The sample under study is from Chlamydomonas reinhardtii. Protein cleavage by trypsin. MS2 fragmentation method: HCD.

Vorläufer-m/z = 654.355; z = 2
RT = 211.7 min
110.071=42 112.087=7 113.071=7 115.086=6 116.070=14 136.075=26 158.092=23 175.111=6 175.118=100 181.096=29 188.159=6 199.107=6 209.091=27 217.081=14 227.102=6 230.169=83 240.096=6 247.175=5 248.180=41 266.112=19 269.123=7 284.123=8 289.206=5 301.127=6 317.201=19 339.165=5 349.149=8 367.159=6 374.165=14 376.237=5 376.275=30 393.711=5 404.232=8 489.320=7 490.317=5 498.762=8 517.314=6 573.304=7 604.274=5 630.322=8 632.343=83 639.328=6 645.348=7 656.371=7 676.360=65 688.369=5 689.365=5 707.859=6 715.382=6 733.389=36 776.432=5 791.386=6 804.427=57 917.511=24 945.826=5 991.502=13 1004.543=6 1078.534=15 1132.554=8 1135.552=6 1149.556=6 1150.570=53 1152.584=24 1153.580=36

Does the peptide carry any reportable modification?
Yes. Present: a TMT 6/10/11-plex tag on the N-terminus.

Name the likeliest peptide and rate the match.
* (+229.16)-SSLDTALSER (0.99)

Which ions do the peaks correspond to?
175.118 is y1, 230.169 is intact tag, 632.343 is b4, 676.360 is y6, 804.427 is b6, 733.389 is b5, 917.511 is b7, 158.092 is y1-NH3, 317.201 is b1, 217.081 is DT internal, 374.165 is y3-NH3, 991.502 is y9, 404.232 is b2, 645.348 is prec-H2O++, 112.087 is imm(R-NH3), 489.320 is a3, 791.386 is y7, 1004.543 is b8, 715.382 is b5-H2O, 517.314 is b3, 376.237 is a2, 776.432 is a6, 289.206 is a1

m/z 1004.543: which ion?
m/z 1004.543 represents b8, namely the first 8 residues (SSLDTALS), charge 1+.